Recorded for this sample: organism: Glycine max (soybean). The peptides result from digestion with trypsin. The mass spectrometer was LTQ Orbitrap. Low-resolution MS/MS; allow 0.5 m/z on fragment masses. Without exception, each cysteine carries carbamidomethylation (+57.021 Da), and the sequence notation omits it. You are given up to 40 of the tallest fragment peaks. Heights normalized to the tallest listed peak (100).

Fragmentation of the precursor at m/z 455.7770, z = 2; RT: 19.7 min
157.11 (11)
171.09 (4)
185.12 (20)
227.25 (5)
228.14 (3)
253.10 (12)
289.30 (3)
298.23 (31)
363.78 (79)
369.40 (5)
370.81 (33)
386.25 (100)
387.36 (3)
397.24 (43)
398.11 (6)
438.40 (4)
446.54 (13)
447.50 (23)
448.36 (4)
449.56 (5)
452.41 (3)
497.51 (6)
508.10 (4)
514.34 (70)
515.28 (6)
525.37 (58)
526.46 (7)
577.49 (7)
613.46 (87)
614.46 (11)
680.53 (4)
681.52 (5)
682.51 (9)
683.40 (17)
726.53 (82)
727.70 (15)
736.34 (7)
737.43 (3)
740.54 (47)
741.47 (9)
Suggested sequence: AIIVQPNR, probability 99%
Modified residues: none | Theoretical neutral mass: 909.5396 Da | Precursor error: -0.2 ppm | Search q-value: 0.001 | Neutral mass: 909.539 Da | Order taken from the database: A1-I2
Matched peaks: 289.30: y2; 386.25: y3; 514.34: y4; 613.46: y5; 726.53: y6; 363.78: y6(2+); 185.12: b2; 298.23: b3; 397.24: b4; 525.37: b5; 736.34: b7; 157.11: a2 or y1-H2O; 387.36: y3 isotope; 398.11: b4 isotope; 515.28: y4 isotope; 526.46: b5 isotope; 614.46: y5 isotope; 727.70: y6 isotope; 737.43: b7 isotope